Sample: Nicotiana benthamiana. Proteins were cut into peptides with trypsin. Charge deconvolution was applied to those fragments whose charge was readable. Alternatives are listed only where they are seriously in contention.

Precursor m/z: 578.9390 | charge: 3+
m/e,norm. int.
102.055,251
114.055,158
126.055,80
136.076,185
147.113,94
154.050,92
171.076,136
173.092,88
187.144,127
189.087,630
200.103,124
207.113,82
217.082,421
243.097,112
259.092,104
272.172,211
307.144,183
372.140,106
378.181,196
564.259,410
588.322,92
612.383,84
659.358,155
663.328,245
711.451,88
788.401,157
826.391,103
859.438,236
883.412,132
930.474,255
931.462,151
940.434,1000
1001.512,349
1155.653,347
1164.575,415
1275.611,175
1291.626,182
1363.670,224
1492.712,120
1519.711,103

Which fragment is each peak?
[(588.322, "y(5)"), (659.358, "y(6) +A"), (788.401, "y(7) +E"), (859.438, "y(8) +A"), (930.474, "y(9) +A"), (1001.512, "y(10) +A"), (1164.575, "y(11) +Y"), (1363.670, "y(13) +AQ"), (1492.712, "y(14) +E"), (114.055, "b(1) +[Acetyl]-A"), (243.097, "b(2) +E"), (372.140, "b(3) +E"), (1275.611, "y(12)-17"), (102.055, "immonium E"), (136.076, "immonium Y")]

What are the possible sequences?
[Acetyl]-AEEAQYAAAEAGNNKR [0.99]

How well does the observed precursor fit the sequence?
The calculated m/z is 578.9396, so the error is -1.0 ppm.

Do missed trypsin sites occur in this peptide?
After K15; 1 in total.